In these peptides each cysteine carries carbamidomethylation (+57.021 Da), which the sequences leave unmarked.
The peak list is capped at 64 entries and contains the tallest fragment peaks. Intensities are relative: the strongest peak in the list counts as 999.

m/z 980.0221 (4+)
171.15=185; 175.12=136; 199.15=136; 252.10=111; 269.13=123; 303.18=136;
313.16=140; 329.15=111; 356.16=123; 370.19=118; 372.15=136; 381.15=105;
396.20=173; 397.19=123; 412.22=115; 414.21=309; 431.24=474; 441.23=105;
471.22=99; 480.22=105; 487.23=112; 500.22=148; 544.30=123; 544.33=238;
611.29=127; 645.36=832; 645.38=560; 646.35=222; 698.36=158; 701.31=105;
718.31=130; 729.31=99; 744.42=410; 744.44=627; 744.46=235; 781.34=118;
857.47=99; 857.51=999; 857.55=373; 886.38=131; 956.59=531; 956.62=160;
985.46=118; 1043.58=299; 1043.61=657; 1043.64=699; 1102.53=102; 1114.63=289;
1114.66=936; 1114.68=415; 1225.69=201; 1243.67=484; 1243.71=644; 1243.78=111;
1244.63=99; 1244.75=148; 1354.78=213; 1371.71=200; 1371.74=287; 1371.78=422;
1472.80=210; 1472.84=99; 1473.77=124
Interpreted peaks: 175.12 y1 +R, 303.18 y2 +Q, 431.24 y3 +Q, 544.33 y4 +I, 645.36 y5 +T, 744.44 y6 +V, 857.51 y7 +L, 956.59 y8 +V, 1043.61 y9 +S, 1114.66 y10 +A, 1243.71 y11 +E, 1371.78 y12 +Q, 1472.80 y13 +T, 414.21 y3-17, 1225.69 y11-18
Match: LRLLQVTPADSGEYVCRVVGSSGTQEASVLVTIQQR
Probability correct: 0.90
Competing matches: none
PTMs: only the fixed ones
Molecular formula: C167H282N50O56S
Monoisotopic mass: 3916.0476 Da
Mass error: +3.0 ppm
Matched intensity: 45%
Cleavages seen: 13 of 35
Source protein: Basement membrane-specific heparan sulfate proteoglycan core protein (HSPG2, P98160)
Position in protein: 2488-2523
Organism: Homo sapiens

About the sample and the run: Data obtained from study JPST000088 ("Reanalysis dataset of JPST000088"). The sample derives from Homo sapiens. Enzymatic digestion was performed using trypsin. Which instrument? TripleTOF 5600.